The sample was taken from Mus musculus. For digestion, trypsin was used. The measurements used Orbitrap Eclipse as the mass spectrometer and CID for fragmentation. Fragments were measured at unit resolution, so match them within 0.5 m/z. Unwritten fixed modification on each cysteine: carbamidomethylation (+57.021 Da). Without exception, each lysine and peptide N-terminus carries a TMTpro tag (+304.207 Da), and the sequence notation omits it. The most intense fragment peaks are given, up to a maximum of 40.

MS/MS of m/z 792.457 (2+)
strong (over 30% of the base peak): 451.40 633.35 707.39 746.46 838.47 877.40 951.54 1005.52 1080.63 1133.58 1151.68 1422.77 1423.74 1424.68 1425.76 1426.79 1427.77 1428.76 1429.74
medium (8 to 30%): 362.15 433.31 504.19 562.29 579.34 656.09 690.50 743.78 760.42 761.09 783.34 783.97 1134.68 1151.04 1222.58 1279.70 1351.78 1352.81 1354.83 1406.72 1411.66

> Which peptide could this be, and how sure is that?
GAAELMQQK [firm, 99%]

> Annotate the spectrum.
b_4	633.35
y_1	451.40
y_4	838.47
b_5	746.46
b_7	1005.52
y_5	951.54
b_8	1133.58
y_7	1151.68
b_6	877.40
y_3	707.39
y_6	1080.63
y_2	579.34
b_2	433.31
b_3	504.19
precursor-H2O^2+	783.34
y_8	1222.58
y_2-NH3	562.29
b_8 isotope	1134.68
y_3-NH3	690.50
b_1	362.15

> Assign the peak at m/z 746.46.
The peak at m/z 746.46 belongs to b_5, i.e. the first 5 residues (GAAEL), charge 1+.

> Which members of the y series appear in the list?
y1, y2, y3, y4, y5, y6, y7 and y8.

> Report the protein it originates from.
Betaine--homocysteine S-methyltransferase 1 (Bhmt, O35490), residues 378 to 386.

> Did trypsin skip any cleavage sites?
There are none.